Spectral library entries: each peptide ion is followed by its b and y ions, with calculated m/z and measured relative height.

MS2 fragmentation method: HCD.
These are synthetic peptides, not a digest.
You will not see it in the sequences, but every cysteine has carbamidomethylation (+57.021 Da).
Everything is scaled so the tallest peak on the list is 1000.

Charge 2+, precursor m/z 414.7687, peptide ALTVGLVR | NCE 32
- m/z=175.119, I=190 "y1"
- m/z=185.128, I=290 "b2"
- m/z=272.184, I=20 "y5²⁺"
- m/z=274.187, I=40 "y2"
- m/z=286.176, I=80 "b3"
- m/z=387.271, I=50 "y3"
- m/z=444.293, I=910 "y4"
- m/z=543.361, I=400 "y5"
- m/z=644.409, I=1000 "y6"

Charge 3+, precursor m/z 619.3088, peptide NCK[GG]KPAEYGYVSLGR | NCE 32
- m/z=175.119, I=100 "y1"
- m/z=232.140, I=90 "y2"
- m/z=266.166, I=30 "y5²⁺"
- m/z=275.081, I=150 "b2"
- m/z=345.224, I=140 "y3"
- m/z=347.698, I=10 "y6²⁺"
- m/z=407.205, I=20 "b6²⁺"
- m/z=432.257, I=950 "y4"
- m/z=457.740, I=40 "y8²⁺"
- m/z=471.727, I=20 "b7²⁺"
- m/z=517.219, I=120 "b3"
- m/z=531.325, I=820 "y5"
- m/z=553.258, I=40 "b8²⁺"
- m/z=581.769, I=40 "b9²⁺"
- m/z=606.306, I=70 "y11²⁺"
- m/z=663.301, I=30 "b10²⁺"
- m/z=670.354, I=140 "y12²⁺"
- m/z=694.388, I=390 "y6"
- m/z=742.366, I=10 "b5"
- m/z=751.410, I=1000 "y7"
- m/z=791.423, I=80 "y13²⁺"
- m/z=813.404, I=40 "b6"
- m/z=871.438, I=70 "y14²⁺"
- m/z=914.473, I=390 "y8"
- m/z=942.446, I=50 "b7"
- m/z=1043.516, I=130 "y9"
- m/z=1105.510, I=20 "b8"
- m/z=1114.553, I=60 "y10"
- m/z=1162.531, I=30 "b9"
- m/z=1211.605, I=260 "y11"
- m/z=1325.594, I=20 "b10"
- m/z=1339.700, I=10 "y12"

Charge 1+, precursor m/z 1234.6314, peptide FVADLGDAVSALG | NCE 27
- m/z=189.123, I=20 "y2"
- m/z=247.144, I=80 "b2"
- m/z=318.181, I=90 "b3"
- m/z=433.208, I=270 "b4"
- m/z=546.292, I=230 "b5"
- m/z=603.314, I=230 "b6"
- m/z=689.346, I=40 "y8"
- m/z=718.341, I=350 "b7"
- m/z=789.378, I=1000 "b8"
- m/z=802.430, I=30 "y9"
- m/z=888.446, I=790 "b9"
- m/z=975.478, I=240 "b10"
- m/z=988.495, I=30 "y11"
- m/z=1046.515, I=310 "b11"
- m/z=1159.599, I=230 "b12"

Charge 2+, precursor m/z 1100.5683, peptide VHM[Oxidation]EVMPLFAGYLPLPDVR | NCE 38
- m/z=175.119, I=170 "y1"
- m/z=237.135, I=690 "b2"
- m/z=274.187, I=1000 "y2"
- m/z=384.170, I=210 "b3"
- m/z=486.267, I=120 "y4"
- m/z=513.213, I=430 "b4"
- m/z=586.286, I=20 "b10²⁺"
- m/z=599.351, I=20 "y5"
- m/z=612.281, I=260 "b5"
- m/z=696.404, I=230 "y6"
- m/z=743.321, I=80 "b6"
- m/z=809.488, I=70 "y7"
- m/z=972.551, I=40 "y8"
- m/z=1029.573, I=120 "y9"
- m/z=1100.610, I=180 "y10"
- m/z=1247.678, I=90 "y11"
- m/z=1360.762, I=30 "y12"
- m/z=1457.815, I=430 "y13"
- m/z=1588.856, I=110 "y14"
- m/z=1687.924, I=40 "y15"
- m/z=1816.967, I=20 "y16"

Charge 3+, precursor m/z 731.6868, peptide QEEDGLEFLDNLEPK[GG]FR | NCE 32
- m/z=175.119, I=50 "y1"
- m/z=258.108, I=40 "b2"
- m/z=322.187, I=60 "y2"
- m/z=331.193, I=170 "y4²⁺"
- m/z=387.151, I=20 "b3"
- m/z=559.199, I=20 "b5"
- m/z=564.325, I=30 "y3"
- m/z=661.378, I=1000 "y4"
- m/z=672.284, I=50 "b6"
- m/z=790.421, I=430 "y5"
- m/z=801.326, I=150 "b7"
- m/z=903.505, I=120 "y6"
- m/z=948.395, I=90 "b8"
- m/z=1017.548, I=160 "y7"
- m/z=1132.575, I=250 "y8"
- m/z=1176.505, I=30 "b10"
- m/z=1245.659, I=50 "y9"
- m/z=1290.548, I=20 "b11"

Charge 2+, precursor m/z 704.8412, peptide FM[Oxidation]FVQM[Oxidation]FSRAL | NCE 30
- m/z=132.102, I=70 "y1"
- m/z=203.139, I=20 "y2"
- m/z=295.111, I=1000 "b2"
- m/z=359.240, I=120 "y3"
- m/z=434.721, I=40 "y7²⁺"
- m/z=442.180, I=520 "b3"
- m/z=446.272, I=180 "y4"
- m/z=541.248, I=80 "b4"
- m/z=557.789, I=30 "y9²⁺"
- m/z=593.341, I=230 "y5"
- m/z=603.775, I=50 "b9²⁺"
- m/z=631.307, I=30 "y10²⁺"
- m/z=639.294, I=40 "b10²⁺"
- m/z=669.307, I=30 "b5"
- m/z=740.376, I=240 "y6"
- m/z=816.342, I=20 "b6"
- m/z=868.435, I=590 "y7"
- m/z=967.503, I=310 "y8"
- m/z=1114.571, I=600 "y9"
- m/z=1261.607, I=20 "y10"

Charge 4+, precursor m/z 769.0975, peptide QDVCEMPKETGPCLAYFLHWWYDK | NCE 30
- m/z=147.113, I=405 "y1"
- m/z=244.093, I=354 "b2"
- m/z=262.140, I=430 "y2"
- m/z=343.161, I=380 "b3"
- m/z=425.203, I=316 "y3"
- m/z=467.714, I=304 "y6²⁺"
- m/z=597.790, I=190 "y8²⁺"
- m/z=600.285, I=329 "y13³⁺"
- m/z=611.282, I=481 "y4"
- m/z=619.292, I=51 "y14³⁺"
- m/z=632.234, I=51 "b5"
- m/z=679.322, I=240 "y9²⁺"
- m/z=714.840, I=139 "y10²⁺"
- m/z=738.687, I=165 "y17³⁺"
- m/z=771.038, I=823 "y18³⁺"
- m/z=771.382, I=1000 "y11²⁺"
- m/z=797.362, I=658 "y5"
- m/z=814.719, I=215 "y19³⁺"
- m/z=851.398, I=177 "y12²⁺"
- m/z=857.733, I=127 "y20³⁺"
- m/z=899.924, I=316 "y13²⁺"
- m/z=911.076, I=405 "y21³⁺"
- m/z=928.435, I=304 "y14²⁺"
- m/z=934.421, I=696 "y6"
- m/z=978.959, I=291 "y15²⁺"
- m/z=1043.480, I=240 "y16²⁺"
- m/z=1047.505, I=430 "y7"
- m/z=1156.054, I=392 "y18²⁺"
- m/z=1194.573, I=443 "y8"
- m/z=1357.636, I=329 "y9"
- m/z=1428.674, I=203 "y10"

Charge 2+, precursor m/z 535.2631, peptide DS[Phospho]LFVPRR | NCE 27
- m/z=175.119, I=330 "y1"
- m/z=264.174, I=110 "y4²⁺"
- m/z=337.708, I=200 "y5²⁺"
- m/z=394.250, I=470 "y6²⁺"
- m/z=396.117, I=30 "b3"
- m/z=428.273, I=1000 "y3"
- m/z=527.341, I=140 "y4"
- m/z=543.185, I=150 "b4"
- m/z=642.253, I=30 "b5"
- m/z=674.410, I=130 "y5"

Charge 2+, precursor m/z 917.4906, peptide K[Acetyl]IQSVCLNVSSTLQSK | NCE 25
- m/z=147.113, I=20 "y1"
- m/z=234.145, I=100 "y2"
- m/z=284.197, I=380 "b2"
- m/z=362.203, I=120 "y3"
- m/z=412.255, I=360 "b3"
- m/z=475.287, I=60 "y4"
- m/z=499.287, I=100 "b4"
- m/z=576.335, I=40 "y5"
- m/z=598.356, I=110 "b5"
- m/z=663.367, I=140 "y6"
- m/z=750.399, I=380 "y7"
- m/z=758.387, I=70 "b6"
- m/z=775.896, I=270 "y14²⁺"
- m/z=832.438, I=10 "y15²⁺"
- m/z=844.438, I=20 "b15²⁺"
- m/z=849.468, I=120 "y8"
- m/z=871.471, I=50 "b7"
- m/z=963.511, I=280 "y9"
- m/z=985.514, I=20 "b8"
- m/z=1076.595, I=210 "y10"
- m/z=1084.582, I=130 "b9"
- m/z=1171.614, I=40 "b10"
- m/z=1236.625, I=1000 "y11"
- m/z=1335.694, I=190 "y12"
- m/z=1422.726, I=380 "y13"
- m/z=1550.784, I=340 "y14"

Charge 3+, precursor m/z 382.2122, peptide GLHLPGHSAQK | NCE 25
- m/z=147.113, I=261 "y1"
- m/z=171.113, I=109 "b2"
- m/z=275.171, I=87 "y2"
- m/z=285.653, I=283 "y5²⁺"
- m/z=308.172, I=739 "b3"
- m/z=314.164, I=109 "y6²⁺"
- m/z=346.208, I=130 "y3"
- m/z=356.698, I=283 "b7²⁺"
- m/z=362.690, I=1000 "y7²⁺"
- m/z=400.214, I=283 "b8²⁺"
- m/z=419.233, I=544 "y8²⁺"
- m/z=421.256, I=261 "b4"
- m/z=433.241, I=805 "y4"
- m/z=435.733, I=152 "b9²⁺"
- m/z=487.762, I=413 "y9²⁺"
- m/z=499.762, I=174 "b10²⁺"
- m/z=570.299, I=87 "y5"
- m/z=575.330, I=152 "b6"
- m/z=627.321, I=152 "y6"
- m/z=724.374, I=805 "y7"
- m/z=837.458, I=43 "y8"

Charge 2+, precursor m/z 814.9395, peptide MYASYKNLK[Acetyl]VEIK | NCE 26
- m/z=147.113, I=360 "y1"
- m/z=260.197, I=610 "y2"
- m/z=295.111, I=540 "b2"
- m/z=366.148, I=330 "b3"
- m/z=389.239, I=380 "y3"
- m/z=453.180, I=170 "b4"
- m/z=488.308, I=310 "y4"
- m/z=571.289, I=260 "b9²⁺"
- m/z=588.853, I=70 "y9²⁺"
- m/z=616.244, I=70 "b5"
- m/z=620.823, I=230 "b10²⁺"
- m/z=632.369, I=480 "y10²⁺"
- m/z=658.413, I=300 "y5"
- m/z=667.888, I=1000 "y11²⁺"
- m/z=685.345, I=320 "b11²⁺"
- m/z=744.339, I=60 "b6"
- m/z=749.419, I=600 "y12²⁺"
- m/z=771.497, I=140 "y6"
- m/z=858.381, I=130 "b7"
- m/z=885.540, I=790 "y7"
- m/z=971.466, I=160 "b8"
- m/z=1013.635, I=610 "y8"
- m/z=1141.571, I=340 "b9"
- m/z=1176.699, I=410 "y9"
- m/z=1240.639, I=270 "b10"
- m/z=1263.731, I=420 "y10"
- m/z=1334.768, I=500 "y11"
- m/z=1369.682, I=490 "b11"
- m/z=1482.766, I=180 "b12"